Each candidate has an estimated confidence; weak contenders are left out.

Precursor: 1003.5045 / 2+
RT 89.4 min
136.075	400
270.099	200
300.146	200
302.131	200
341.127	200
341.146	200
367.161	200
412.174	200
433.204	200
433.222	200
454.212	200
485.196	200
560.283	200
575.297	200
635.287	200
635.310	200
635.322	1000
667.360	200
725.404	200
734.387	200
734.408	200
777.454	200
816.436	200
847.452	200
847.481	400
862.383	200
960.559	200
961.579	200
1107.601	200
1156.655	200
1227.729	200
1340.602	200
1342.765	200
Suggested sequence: TGTDPQDALM[Oxidation]LLVPEAYR (90%)
Bonds covered: 6 of 17; Source protein: glutamate synthase (ferredoxin) (CHLRE_12g514050v5, A0A2K3D3L7); Residues: 389-406; Taxon: Chlamydomonas reinhardtii; Measured neutral mass: 2004.994 Da
Ions assigned:
136.075 immonium Y
635.310 y5
734.387 y6
816.436 y14++
847.481 y7
960.559 y8
1107.601 y9
1227.729 y11-CH4SO

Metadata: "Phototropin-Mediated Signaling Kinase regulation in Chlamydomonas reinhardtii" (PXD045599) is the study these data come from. The sample was taken from Chlamydomonas reinhardtii. Proteolysis: trypsin. Source instrument: TripleTOF 5600.